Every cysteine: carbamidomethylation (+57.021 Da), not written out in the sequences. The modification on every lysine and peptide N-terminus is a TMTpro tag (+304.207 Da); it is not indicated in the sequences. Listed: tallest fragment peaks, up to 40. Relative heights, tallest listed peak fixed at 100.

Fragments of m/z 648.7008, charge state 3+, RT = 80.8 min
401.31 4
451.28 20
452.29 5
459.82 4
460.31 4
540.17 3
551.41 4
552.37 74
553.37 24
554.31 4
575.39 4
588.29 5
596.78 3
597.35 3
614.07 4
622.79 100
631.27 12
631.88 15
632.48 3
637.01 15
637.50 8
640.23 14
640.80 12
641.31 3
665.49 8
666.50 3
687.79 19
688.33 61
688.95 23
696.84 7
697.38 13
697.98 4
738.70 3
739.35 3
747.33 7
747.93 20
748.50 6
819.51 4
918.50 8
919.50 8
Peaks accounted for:
451.28 → y1
552.37 → y2
665.49 → y3
819.51 → b5
918.50 → b6
459.82 → b6++
596.78 → b8++
696.84 → b10++
747.33 → b11++
631.27 → b9-H2O++
688.33 → b10-H2O++
452.29 → y1 M+1
553.37 → y2 M+1
666.50 → y3 M+1
Plausible peptides:
- GWVTAVCNSITK (0.99)
Molecular formula: C74[13C]14H144N18[15N]4O24S
Theoretical neutral mass: 1943.0796 Da
Intensity explained: 44%
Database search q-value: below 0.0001
Protein: Dipeptide-binding ABC transporter, periplasmic substrate-binding component (KY5_5211, A0A291QEU3)
Residues: 395-406

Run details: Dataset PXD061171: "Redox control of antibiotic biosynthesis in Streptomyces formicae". Sample origin: Streptomyces formicae. Experimental condition: material: whole-cell biomass; medium: SFM agar; time: 5 days growth. The enzyme used for digestion was trypsin. Spectra were acquired by CID fragmentation; the instrument was Orbitrap Eclipse. Expect fragment mass errors of up to 0.5 m/z.